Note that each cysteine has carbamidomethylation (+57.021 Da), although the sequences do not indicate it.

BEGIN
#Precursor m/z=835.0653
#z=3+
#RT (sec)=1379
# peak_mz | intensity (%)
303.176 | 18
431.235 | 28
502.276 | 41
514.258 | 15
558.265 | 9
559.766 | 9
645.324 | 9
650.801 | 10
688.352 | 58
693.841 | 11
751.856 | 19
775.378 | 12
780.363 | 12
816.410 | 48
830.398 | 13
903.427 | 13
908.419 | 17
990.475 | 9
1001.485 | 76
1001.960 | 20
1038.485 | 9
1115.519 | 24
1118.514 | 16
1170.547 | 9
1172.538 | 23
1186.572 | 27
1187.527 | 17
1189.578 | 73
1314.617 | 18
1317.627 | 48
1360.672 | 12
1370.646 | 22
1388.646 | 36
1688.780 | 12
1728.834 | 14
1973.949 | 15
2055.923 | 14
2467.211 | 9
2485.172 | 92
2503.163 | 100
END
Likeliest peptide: KQDAANFQSQAQANGQQWAQQR, probability 0.99
Mods: none
Chemical formula: C104H159N37O36
Share of listed intensity explained: 78%
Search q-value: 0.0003
Precursor neutral mass: 2502.174 Da
Order not shown by the fragments: K1-A5, N6-F7, Q21-R22
Annotation: 303.176 (y2+), 431.235 (y3+), 502.276 (y4+), 688.352 (y5+), 816.410 (y6+), 1001.485 (y8+), 1115.519 (y9+), 558.265 (y9++), 1186.572 (y10+), 1314.617 (y11+), 1728.834 (y15+), 514.258 (b5+), 775.378 (b7+), 903.427 (b8+), 990.475 (b9+), 1118.514 (b10+), 559.766 (b10++), 1189.578 (b11+), 1317.627 (b12+), 1388.646 (b13+), 751.856 (b14++), 780.363 (b15++), 908.419 (b17++), 1172.538 (b11-NH3+), 650.801 (b12-NH3++), 1370.646 (b13-H2O+), 2055.923 (b19-NH3+), 2503.163 (precursor+)

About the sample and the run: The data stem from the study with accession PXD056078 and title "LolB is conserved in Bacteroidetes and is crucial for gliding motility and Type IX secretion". Species of origin: Flavobacterium johnsoniae. Protein digestion was performed with trypsin. Spectra were acquired on timsTOF Pro.